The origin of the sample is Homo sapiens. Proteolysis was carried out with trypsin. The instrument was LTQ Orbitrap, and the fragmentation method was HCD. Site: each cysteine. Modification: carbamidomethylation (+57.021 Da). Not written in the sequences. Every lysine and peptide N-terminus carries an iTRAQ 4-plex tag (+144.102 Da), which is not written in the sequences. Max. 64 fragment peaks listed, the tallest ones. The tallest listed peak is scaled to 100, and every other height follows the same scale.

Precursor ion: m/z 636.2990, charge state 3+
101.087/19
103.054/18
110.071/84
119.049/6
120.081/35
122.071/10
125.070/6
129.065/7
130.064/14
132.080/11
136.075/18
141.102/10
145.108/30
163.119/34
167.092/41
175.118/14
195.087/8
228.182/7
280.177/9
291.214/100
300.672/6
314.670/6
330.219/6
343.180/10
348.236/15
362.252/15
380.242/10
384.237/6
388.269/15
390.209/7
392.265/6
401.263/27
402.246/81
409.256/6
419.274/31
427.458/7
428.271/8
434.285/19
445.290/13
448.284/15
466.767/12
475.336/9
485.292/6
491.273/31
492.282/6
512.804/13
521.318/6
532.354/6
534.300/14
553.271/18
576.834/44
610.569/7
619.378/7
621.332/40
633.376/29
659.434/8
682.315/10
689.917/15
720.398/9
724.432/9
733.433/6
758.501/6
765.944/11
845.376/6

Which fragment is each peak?
110.07 is imm H; 120.08 is imm F; 136.08 is imm Y; 145.11 is tag ion; 175.12 is y1; 314.67 is b4 2+; 343.18 is b5 2+; 390.21 is y3; 491.27 is b3; 553.27 is y4; 682.32 is y5; 845.38 is y6

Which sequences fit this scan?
{"FAQHGTFEYEYSQR": 0.99}